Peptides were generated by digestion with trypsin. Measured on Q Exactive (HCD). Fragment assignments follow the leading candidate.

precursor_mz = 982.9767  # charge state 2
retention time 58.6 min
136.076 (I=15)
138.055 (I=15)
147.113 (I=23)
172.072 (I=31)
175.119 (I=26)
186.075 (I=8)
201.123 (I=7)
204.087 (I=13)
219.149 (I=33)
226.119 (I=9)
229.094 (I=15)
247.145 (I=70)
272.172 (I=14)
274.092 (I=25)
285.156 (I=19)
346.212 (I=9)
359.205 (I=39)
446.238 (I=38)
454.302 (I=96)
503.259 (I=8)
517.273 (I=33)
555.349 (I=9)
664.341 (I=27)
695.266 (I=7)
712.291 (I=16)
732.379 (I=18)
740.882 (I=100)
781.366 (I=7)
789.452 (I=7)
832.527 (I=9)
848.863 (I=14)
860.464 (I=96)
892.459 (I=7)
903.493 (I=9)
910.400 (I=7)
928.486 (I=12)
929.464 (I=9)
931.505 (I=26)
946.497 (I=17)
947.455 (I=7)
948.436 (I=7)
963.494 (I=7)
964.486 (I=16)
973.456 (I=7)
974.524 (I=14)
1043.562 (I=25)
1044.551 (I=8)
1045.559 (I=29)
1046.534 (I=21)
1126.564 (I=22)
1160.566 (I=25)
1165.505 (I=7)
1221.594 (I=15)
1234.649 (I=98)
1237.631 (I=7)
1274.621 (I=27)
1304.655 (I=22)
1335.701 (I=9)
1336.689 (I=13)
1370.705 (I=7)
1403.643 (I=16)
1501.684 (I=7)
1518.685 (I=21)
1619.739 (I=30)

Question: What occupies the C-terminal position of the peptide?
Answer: R = arginine.

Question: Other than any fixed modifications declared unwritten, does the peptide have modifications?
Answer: No, none.

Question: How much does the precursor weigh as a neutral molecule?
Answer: The neutral mass is 1963.939 Da, from (m/z − 1.00728) × 2.

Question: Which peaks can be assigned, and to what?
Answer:
175.119: y1 +R
359.205: y3 +PS
446.238: y4 +S
517.273: y5 +A
664.341: y6 +F
860.464: y8 +PV
931.505: y9 +A
1045.559: y10 +N
1160.566: y11 +D
1274.621: y12 +N
1403.643: y13 +E
1518.685: y14 +D
1619.739: y15 +T
247.145: b2 +VF
346.212: b3 +V
1501.684: b14-H2O
219.149: a2

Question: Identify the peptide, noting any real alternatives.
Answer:
1. VFVTDENDNAPVFASPSR [very strong]

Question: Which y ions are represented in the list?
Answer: y1, y3, y4, y5, y6, y8, y9, y10, y11, y12, y13, y14 and y15.

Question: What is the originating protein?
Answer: Protocadherin-16 (DCHS1, Q96JQ0, Homo sapiens), residues 1534 to 1551; number of other genes with the same peptide: 1.